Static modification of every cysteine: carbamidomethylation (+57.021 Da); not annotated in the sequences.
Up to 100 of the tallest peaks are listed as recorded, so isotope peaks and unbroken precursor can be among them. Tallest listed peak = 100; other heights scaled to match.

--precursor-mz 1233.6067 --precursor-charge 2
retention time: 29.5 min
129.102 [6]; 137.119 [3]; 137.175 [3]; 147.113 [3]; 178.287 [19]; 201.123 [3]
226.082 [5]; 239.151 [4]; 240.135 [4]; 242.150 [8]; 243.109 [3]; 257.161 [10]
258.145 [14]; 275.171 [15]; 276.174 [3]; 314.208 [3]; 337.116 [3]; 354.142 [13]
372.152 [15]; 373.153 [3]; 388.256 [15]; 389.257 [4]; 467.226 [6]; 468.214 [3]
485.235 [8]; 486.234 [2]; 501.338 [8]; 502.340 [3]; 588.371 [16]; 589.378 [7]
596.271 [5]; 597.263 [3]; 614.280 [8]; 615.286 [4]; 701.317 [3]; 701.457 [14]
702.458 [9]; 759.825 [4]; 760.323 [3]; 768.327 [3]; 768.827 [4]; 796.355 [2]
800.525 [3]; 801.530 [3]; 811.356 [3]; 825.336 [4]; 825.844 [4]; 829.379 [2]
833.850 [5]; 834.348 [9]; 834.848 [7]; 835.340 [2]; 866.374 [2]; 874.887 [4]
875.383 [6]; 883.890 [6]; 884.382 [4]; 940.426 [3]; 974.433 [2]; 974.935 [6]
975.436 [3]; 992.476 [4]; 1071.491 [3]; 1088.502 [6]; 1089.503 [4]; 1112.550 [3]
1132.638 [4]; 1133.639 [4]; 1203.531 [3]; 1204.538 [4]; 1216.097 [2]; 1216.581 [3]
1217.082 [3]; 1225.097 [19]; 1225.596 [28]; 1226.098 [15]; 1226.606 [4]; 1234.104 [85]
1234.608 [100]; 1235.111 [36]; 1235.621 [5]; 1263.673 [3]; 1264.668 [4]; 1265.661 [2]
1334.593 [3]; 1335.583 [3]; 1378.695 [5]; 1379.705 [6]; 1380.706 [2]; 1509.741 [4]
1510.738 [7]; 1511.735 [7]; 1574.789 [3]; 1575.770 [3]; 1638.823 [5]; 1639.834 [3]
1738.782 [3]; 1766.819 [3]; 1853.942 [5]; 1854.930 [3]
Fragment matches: 147.113 is y1 | 275.171 is y2 | 388.256 is y3 | 501.338 is y4 | 588.371 is y5 | 701.457 is y6 | 800.525 is y7 | 1132.638 is y10 | 1263.673 is y11 | 1378.695 is y12 | 1509.741 is y13 | 372.152 is b3 | 485.235 is b4 | 614.280 is b5 | 701.317 is b6 | 1088.502 is b9 | 1203.531 is b10 | 768.327 is b13 2+ | 833.850 is b14 2+ | 129.102 is y1-H2O | 257.161 is y2-H2O | 258.145 is y2-NH3 | 226.082 is b2-H2O | 354.142 is b3-H2O | 467.226 is b4-H2O | 468.214 is b4-NH3 | 596.271 is b5-H2O | 811.356 is b7-H2O | 825.336 is b14-NH3 2+ | 974.433 is b17-H2O 2+ | 974.935 is b17-NH3 2+ | 1225.097 is precursor-NH3 2+ | 201.123 is int. LS | 242.150 is int. QL | 243.109 is int. NQ | 314.208 is int. LSL | 276.174 is y2 iso1 | 373.153 is b3 iso1 | 389.257 is y3 iso1 | 486.234 is b4 iso1 | 502.340 is y4 iso1 | 589.378 is y5 iso1 | 615.286 is b5 iso1 | 702.458 is y6 iso1 | 768.827 is b13 2+ iso1 | 801.530 is y7 iso1 | 825.844 is b14-NH3 2+ iso1 | 834.348 is b14 2+ iso1 | 834.848 is b14 2+ iso2 | 975.436 is b17-NH3 2+ iso1 | 1089.503 is b9 iso1 | 1133.639 is y10 iso1 | 1204.538 is b10 iso1 | 1225.596 is precursor-NH3 2+ iso1 | 1226.098 is precursor-NH3 2+ iso2 | 1226.606 is precursor-NH3 2+ iso3 | 1264.668 is y11 iso1 | 1265.661 is y11 iso2 | 1379.705 is y12 iso1 | 1380.706 is y12 iso2
Plausible peptides:
1. ENQLESQKMDMSNMVLSLIQK 99%
Mods: none; Molecular formula: C102H176N28O36S3; Monoisotopic mass: 2465.1964 Da; Error: +1.0 ppm; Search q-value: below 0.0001; Measured neutral mass: 2465.199 Da

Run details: Species: Mus musculus. The study asks how the NMD endonuclease SMG6 acts in male germ cells and whether it links to the chromatoid body and the piRNA pathway. Testis lysates from adult mice were immunoprecipitated with anti-SMG6, anti-SMG7 or rabbit IgG control, and the bound proteins were identified by mass spectrometry. Sample details: material: chromatoid body from testis; genotype: control (Smg6 floxed, Ngn3-Cre negative); extract: DDX4 immunoprecipitation (chromatoid body isolation). Digestion: trypsin. Recorded with HCD fragmentation (instrument: LTQ Orbitrap Elite).